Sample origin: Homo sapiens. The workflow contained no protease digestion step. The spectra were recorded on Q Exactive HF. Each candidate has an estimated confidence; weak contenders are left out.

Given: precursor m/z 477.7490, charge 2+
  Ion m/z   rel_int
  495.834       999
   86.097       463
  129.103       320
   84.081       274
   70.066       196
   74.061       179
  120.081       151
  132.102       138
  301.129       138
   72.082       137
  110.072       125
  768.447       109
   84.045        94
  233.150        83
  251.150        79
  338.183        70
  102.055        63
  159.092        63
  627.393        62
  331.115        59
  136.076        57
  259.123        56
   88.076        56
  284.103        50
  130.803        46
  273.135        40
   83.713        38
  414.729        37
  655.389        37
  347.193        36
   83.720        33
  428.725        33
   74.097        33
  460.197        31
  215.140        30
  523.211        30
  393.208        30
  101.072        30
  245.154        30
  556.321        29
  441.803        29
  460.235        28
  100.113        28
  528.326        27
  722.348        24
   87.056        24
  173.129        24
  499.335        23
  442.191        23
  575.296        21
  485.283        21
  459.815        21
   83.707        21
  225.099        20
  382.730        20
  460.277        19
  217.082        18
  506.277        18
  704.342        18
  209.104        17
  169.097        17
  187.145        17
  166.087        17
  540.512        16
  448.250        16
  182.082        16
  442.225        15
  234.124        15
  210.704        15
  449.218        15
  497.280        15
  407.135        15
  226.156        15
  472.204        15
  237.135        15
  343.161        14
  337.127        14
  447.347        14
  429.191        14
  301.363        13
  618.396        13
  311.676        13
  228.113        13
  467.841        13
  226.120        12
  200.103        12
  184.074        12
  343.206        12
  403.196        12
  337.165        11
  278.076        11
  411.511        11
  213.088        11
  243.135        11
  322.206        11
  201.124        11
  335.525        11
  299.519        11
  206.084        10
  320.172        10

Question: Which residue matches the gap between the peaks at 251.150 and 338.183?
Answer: The gap equals 87.033 and corresponds to serine (S), which has a residue mass of 87.032.

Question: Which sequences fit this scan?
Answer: IHSPASETL, 0.99

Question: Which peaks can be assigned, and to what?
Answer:
70.066  Imm-P
74.061  Imm-T
84.045  Imm-E-H2O
86.097  Imm-L/I
102.055  Imm-E
110.072  Imm-H
132.102  y1
215.140  y2-H2O
233.150  y2
251.150  b2
320.172  b3-H2O
338.183  b3
343.161  SPAS internal
403.196  b8-H2O²⁺
506.277  b5
575.296  b6-H2O
704.342  y7
722.348  b7

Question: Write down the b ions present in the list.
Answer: b2, b3, b5 and b7.

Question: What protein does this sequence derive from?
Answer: Ferry endosomal RAB5 effector complex subunit 3 (FERRY3, Q9NQ89), residues 133 to 141.

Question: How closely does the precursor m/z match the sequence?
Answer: The calculated value is m/z 477.7482, and the resulting error is +1.7 ppm.